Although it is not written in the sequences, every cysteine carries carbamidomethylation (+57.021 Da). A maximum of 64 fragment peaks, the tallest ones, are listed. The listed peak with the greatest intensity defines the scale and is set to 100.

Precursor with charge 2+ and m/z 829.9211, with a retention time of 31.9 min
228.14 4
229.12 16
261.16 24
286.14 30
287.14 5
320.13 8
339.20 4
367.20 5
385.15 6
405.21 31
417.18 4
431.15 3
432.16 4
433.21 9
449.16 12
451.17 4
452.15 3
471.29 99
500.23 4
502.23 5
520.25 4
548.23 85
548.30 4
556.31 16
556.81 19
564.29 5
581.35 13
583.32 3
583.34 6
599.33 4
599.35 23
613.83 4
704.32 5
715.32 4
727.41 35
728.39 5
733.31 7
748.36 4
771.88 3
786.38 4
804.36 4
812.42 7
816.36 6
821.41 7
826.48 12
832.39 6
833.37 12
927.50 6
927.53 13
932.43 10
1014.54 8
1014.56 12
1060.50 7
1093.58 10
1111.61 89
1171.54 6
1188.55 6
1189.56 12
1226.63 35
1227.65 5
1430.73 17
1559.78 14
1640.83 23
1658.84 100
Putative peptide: VEGFDPSTVQQPINK
Assignment confidence: almost certain
Formula: C73H115N19O25
Monoisotopic mass: 1657.8312 Da
Error: -2.1 ppm
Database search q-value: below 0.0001
Taxon: Caulobacter vibrioides
Neutral mass: 1657.828 Da
Order not fixed by the main ion series: P12-I13, N14-K15
Annotated peaks:
228.14 4 none
229.12 16 b2+
261.16 24 y2+
286.14 30 b3+
287.14 5 none
320.13 8 internal GFD
339.20 4 none
367.20 5 none
385.15 6 none
405.21 31 a4+
417.18 4 internal GFDP
431.15 3 none
432.16 4 none
433.21 9 b4+
449.16 12 none
451.17 4 none
452.15 3 none
471.29 99 y4+
500.23 4 none
502.23 5 none
520.25 4 none
548.23 85 b5+
548.30 4 none
556.31 16 y10++
556.81 19 y10++ isotope
564.29 5 none
581.35 13 none
583.32 3 none
583.34 6 none
599.33 4 none
599.35 23 y5+
613.83 4 y11++
704.32 5 none
715.32 4 none
727.41 35 y6+
728.39 5 none
733.31 7 none
748.36 4 none
771.88 3 y14-NH3++
786.38 4 none
804.36 4 none
812.42 7 none
816.36 6 none
821.41 7 precursor-NH3++
826.48 12 y7+
832.39 6 none
833.37 12 b8+
927.50 6 none
927.53 13 y8+
932.43 10 b9+
1014.54 8 none
1014.56 12 y9+
1060.50 7 b10+
1093.58 10 y10-H2O+
1111.61 89 y10+
1171.54 6 b11-NH3+
1188.55 6 b11+
1189.56 12 none
1226.63 35 y11+
1227.65 5 none
1430.73 17 y13+
1559.78 14 y14+
1640.83 23 none
1658.84 100 precursor+

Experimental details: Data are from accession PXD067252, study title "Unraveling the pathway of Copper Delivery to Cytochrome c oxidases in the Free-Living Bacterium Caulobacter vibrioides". This one is from Caulobacter vibrioides NA1000. Conditions of this sample: strain: NA1000; material: whole cells. For digestion, trypsin was used. Recorded on timsTOF Pro.